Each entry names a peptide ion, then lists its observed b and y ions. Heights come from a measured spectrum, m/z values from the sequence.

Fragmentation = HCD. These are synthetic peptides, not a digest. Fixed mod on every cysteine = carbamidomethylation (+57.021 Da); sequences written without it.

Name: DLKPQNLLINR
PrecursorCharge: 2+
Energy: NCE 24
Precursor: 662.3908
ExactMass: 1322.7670
masses: [175.119, 229.118, 289.162, 357.213, 402.246, 454.266, 484.288, 515.330, 548.335, 582.325, 604.877, 628.414, 696.367, 742.457, 809.452, 870.516, 922.536, 967.568, 1035.620, 1095.663, 1149.663]
heights: [1.6, 2.8, 2.9, 7.9, 2.8, 1.1, 17.2, 2.9, 37.5, 1.1, 46.8, 1.7, 0.5, 2.5, 1.2, 1.8, 0.9, 100.0, 1.4, 1.4, 0.8]
annotation: ["y1", "b2", "y2", "b3", "y3", "b4", "y8(2+)", "y4", "y9(2+)", "b5", "y10(2+)", "y5", "b6", "y6", "b7", "y7", "b8", "y8", "b9", "y9", "b10"]

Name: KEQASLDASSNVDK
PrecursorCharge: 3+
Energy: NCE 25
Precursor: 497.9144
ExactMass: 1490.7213
masses: [147.113, 258.145, 262.140, 272.640, 281.645, 325.161, 329.182, 360.680, 361.208, 386.203, 386.695, 418.193, 422.214, 457.241, 465.730, 474.735, 475.251, 509.246, 544.273, 562.283, 615.802, 649.315, 657.357, 720.352, 772.384, 835.379, 843.421, 930.453, 948.463, 1131.528]
heights: [4.6, 2.8, 11.8, 10.1, 2.8, 11.5, 2.1, 9.2, 5.0, 9.8, 13.7, 5.4, 7.0, 17.7, 6.2, 4.1, 15.0, 5.3, 58.5, 58.2, 0.6, 100.0, 28.8, 46.7, 63.3, 50.5, 15.1, 4.1, 3.7, 0.7]
annotation: ["y1", "b2", "y2", "b5(2+)", "y5(2+)", "y6(2+)", "b6(2+)", "y7(2+)", "y3", "b3", "b7(2+)", "y8(2+)", "b8(2+)", "b4", "b9(2+)", "y9(2+)", "y4", "b10(2+)", "b5", "y5", "b12(2+)", "y6", "b6", "y7", "b7", "y8", "b8", "b9", "y9", "b11"]

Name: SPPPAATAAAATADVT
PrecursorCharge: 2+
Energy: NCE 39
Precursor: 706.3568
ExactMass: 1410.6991
masses: [120.066, 185.092, 219.134, 282.145, 521.272, 622.320, 693.357, 764.394, 835.431, 906.468]
heights: [32.9, 100.0, 28.0, 50.3, 17.8, 14.6, 51.7, 80.9, 71.0, 26.3]
annotation: ["y1", "b2", "y2", "b3", "b6", "b7", "b8", "b9", "b10", "b11"]

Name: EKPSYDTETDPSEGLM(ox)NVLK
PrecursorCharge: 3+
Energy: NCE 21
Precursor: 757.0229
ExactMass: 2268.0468
masses: [147.113, 258.145, 260.197, 359.265, 367.217, 395.728, 442.230, 460.250, 473.308, 475.709, 526.233, 552.292, 583.746, 605.293, 609.805, 620.344, 632.272, 660.329, 675.788, 720.320, 724.851, 733.428, 740.310, 768.820, 775.374, 790.449, 821.368, 825.362, 898.880, 914.419, 919.492, 950.410, 955.902, 1005.436, 1051.458, 1061.978, 1103.577, 1166.485, 1218.604, 1319.651, 1350.570, 1479.612]
heights: [8.3, 2.6, 10.0, 1.2, 1.0, 1.9, 0.7, 3.4, 4.5, 1.9, 2.7, 100.0, 19.4, 2.0, 11.4, 7.6, 4.5, 4.0, 4.8, 2.7, 1.4, 4.9, 11.0, 4.7, 1.0, 31.8, 2.2, 1.4, 1.2, 1.2, 9.7, 5.0, 1.0, 4.1, 4.1, 3.1, 21.2, 30.6, 3.2, 1.1, 1.2, 0.6]
annotation: ["y1", "b2", "y2", "y3", "y6(2+)", "y7(2+)", "b4", "y8(2+)", "y4", "b8(2+)", "b9(2+)", "y10(2+)", "b10(2+)", "b5", "y11(2+)", "y5", "b11(2+)", "y12(2+)", "b12(2+)", "b6", "y13(2+)", "y6", "b13(2+)", "b14(2+)", "y14(2+)", "y7", "b7", "b15(2+)", "b16(2+)", "y16(2+)", "y8", "b8", "b17(2+)", "b18(2+)", "b9", "b19(2+)", "y10", "b10", "y11", "y12", "b12", "b13"]

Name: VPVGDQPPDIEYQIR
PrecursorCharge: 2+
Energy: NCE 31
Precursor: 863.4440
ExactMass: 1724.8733
masses: [175.119, 197.128, 288.203, 296.197, 353.218, 416.262, 468.245, 517.269, 565.796, 579.325, 596.304, 708.367, 813.910, 821.452, 936.479, 1033.531, 1130.584, 1147.563, 1258.643, 1373.670, 1430.691, 1529.759, 1626.812]
heights: [5.7, 25.9, 1.5, 7.0, 3.4, 1.9, 10.8, 2.7, 25.3, 6.8, 18.2, 7.1, 20.2, 16.3, 5.0, 25.2, 100.0, 2.1, 13.4, 4.9, 25.0, 12.4, 1.6]
annotation: ["y1", "b2", "y2", "b3", "b4", "y3", "b5", "y8(2+)", "y9(2+)", "y4", "b6", "y5", "y14(2+)", "y6", "y7", "y8", "y9", "b11", "y10", "y11", "y12", "y13", "y14"]

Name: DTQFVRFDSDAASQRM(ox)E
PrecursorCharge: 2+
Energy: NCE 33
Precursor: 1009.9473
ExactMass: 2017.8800
masses: [148.060, 217.082, 295.096, 345.140, 492.209, 591.277, 606.270, 747.378, 808.362, 862.903, 894.447, 952.434, 1009.474, 1096.506, 1211.533, 1272.516, 1282.570, 1353.607, 1440.639, 1568.698]
heights: [2.8, 3.7, 6.0, 19.6, 20.4, 4.1, 3.5, 10.0, 33.5, 40.9, 10.1, 50.5, 100.0, 12.0, 93.9, 5.7, 9.3, 15.1, 8.2, 4.4]
annotation: ["y1", "b2", "y2", "b3", "b4", "b5", "b10(2+)", "b6", "y7", "b15(2+)", "b7", "y16(2+)", "b8", "b9", "b10", "y11", "b11", "b12", "b13", "b14"]

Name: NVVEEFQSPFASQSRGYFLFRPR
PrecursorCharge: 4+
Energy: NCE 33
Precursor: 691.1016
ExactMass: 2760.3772
masses: [175.119, 214.119, 272.172, 313.187, 442.230, 528.293, 571.272, 577.974, 610.325, 639.336, 649.859, 682.022, 731.045, 757.405, 774.059, 792.923, 817.073, 850.096, 866.458, 914.984, 958.500, 1022.529, 1096.063, 1160.585, 1225.106]
heights: [3.2, 100.0, 5.2, 32.0, 6.8, 2.3, 4.0, 2.0, 43.2, 45.6, 2.7, 15.1, 39.9, 11.1, 30.8, 11.7, 42.8, 44.8, 11.8, 74.4, 61.4, 23.1, 10.9, 6.4, 2.2]
annotation: ["y1", "b2", "y2", "b3", "b4", "y8(2+)", "b5", "y14(3+)", "y15(3+)", "y16(3+)", "y10(2+)", "y17(3+)", "y18(3+)", "y12(2+)", "y19(3+)", "y13(2+)", "y20(3+)", "y21(3+)", "y14(2+)", "y15(2+)", "y16(2+)", "y17(2+)", "y18(2+)", "y19(2+)", "y20(2+)"]

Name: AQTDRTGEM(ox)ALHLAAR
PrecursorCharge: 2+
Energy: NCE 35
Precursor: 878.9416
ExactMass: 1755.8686
masses: [175.119, 200.103, 246.156, 301.151, 317.193, 416.178, 430.277, 539.235, 567.336, 572.279, 664.307, 671.356, 673.326, 680.420, 720.849, 730.348, 751.457, 756.367, 791.886, 859.390, 898.493, 1077.463, 1084.557, 1185.604, 1190.547]
heights: [100.0, 44.4, 16.6, 3.4, 31.2, 3.8, 29.5, 5.5, 33.5, 23.9, 22.8, 34.8, 6.0, 16.8, 9.6, 6.3, 35.3, 11.4, 5.0, 34.2, 3.2, 3.2, 7.1, 4.9, 17.6]
annotation: ["y1", "b2", "y2", "b3", "y3", "b4", "y4", "b10(2+)", "y5", "b5", "b12(2+)", "y12(2+)", "b6", "y6", "b13(2+)", "b7", "y7", "b14(2+)", "b15(2+)", "b8", "y8", "b10", "y10", "y11", "b11"]

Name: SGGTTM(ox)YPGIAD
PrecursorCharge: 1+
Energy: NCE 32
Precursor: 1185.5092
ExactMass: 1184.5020
masses: [202.082, 205.082, 303.130, 375.187, 404.178, 472.240, 551.213, 635.304, 714.276, 782.339, 868.351, 981.435]
heights: [1.7, 5.4, 2.6, 2.3, 4.6, 100.0, 9.2, 26.1, 10.0, 2.8, 2.4, 3.0]
annotation: ["b3", "y2", "b4", "y4", "b5", "y5", "b6", "y6", "b7", "y7", "b9", "b10"]

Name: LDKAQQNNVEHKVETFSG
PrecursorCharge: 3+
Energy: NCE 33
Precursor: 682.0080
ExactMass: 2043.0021
masses: [163.071, 229.118, 310.140, 357.213, 428.250, 456.730, 556.309, 639.315, 684.367, 703.363, 752.897, 767.393, 798.410, 817.418, 844.405, 867.942, 904.452, 912.453, 941.476, 1033.495]
heights: [100.0, 25.5, 11.3, 8.7, 28.5, 14.9, 10.7, 11.1, 10.0, 14.6, 13.1, 10.0, 9.4, 19.5, 17.9, 10.5, 19.8, 12.4, 13.3, 12.7]
annotation: ["y2", "b2", "y3", "b3", "b4", "b8(2+)", "b5", "b11(2+)", "b6", "b12(2+)", "b13(2+)", "y7", "b7", "b14(2+)", "y15(2+)", "b15(2+)", "y8", "b8", "b16(2+)", "y9"]

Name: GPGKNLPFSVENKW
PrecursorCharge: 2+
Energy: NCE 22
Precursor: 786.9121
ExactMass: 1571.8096
masses: [155.081, 205.097, 212.103, 333.192, 340.198, 447.235, 454.241, 499.277, 563.798, 567.325, 576.278, 620.820, 664.378, 675.346, 681.364, 684.867, 709.875, 758.401, 762.378, 811.446, 898.478, 909.446, 997.547, 1006.499, 1119.583, 1126.589, 1233.626, 1240.632, 1368.727, 1418.743]
heights: [4.8, 3.7, 2.5, 15.1, 22.0, 21.4, 10.7, 1.0, 2.2, 76.0, 16.9, 6.2, 3.4, 6.5, 8.1, 100.0, 14.8, 7.7, 14.7, 16.0, 6.6, 3.4, 18.8, 53.9, 7.8, 14.9, 13.7, 10.0, 0.9, 2.9]
annotation: ["b2", "y1", "b3", "y2", "b4", "y3", "b5", "b10(2+)", "b11(2+)", "b6", "y4", "b12(2+)", "b7", "y5", "y11(2+)", "b13(2+)", "y12(2+)", "y13(2+)", "y6", "b8", "b9", "y7", "b10", "y8", "y9", "b11", "y10", "b12", "b13", "y12"]

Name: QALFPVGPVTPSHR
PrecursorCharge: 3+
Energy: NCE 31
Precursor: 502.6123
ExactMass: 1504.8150
masses: [175.119, 200.103, 248.635, 299.159, 312.178, 313.187, 397.219, 399.210, 425.730, 460.255, 475.264, 496.263, 523.791, 557.308, 597.310, 597.325, 656.377, 696.379, 713.398, 793.432, 850.453, 949.521]
heights: [18.2, 15.9, 21.5, 10.6, 5.6, 21.3, 29.9, 8.6, 38.1, 26.5, 7.4, 100.0, 69.7, 9.8, 77.6, 77.6, 6.5, 35.8, 17.4, 22.5, 51.8, 6.1]
annotation: ["y1", "b2", "y4(2+)", "y5(2+)", "y2", "b3", "y7(2+)", "y3", "y8(2+)", "b4", "y9(2+)", "y4", "y10(2+)", "b5", "y5", "y11(2+)", "b6", "y6", "b7", "y7", "y8", "y9"]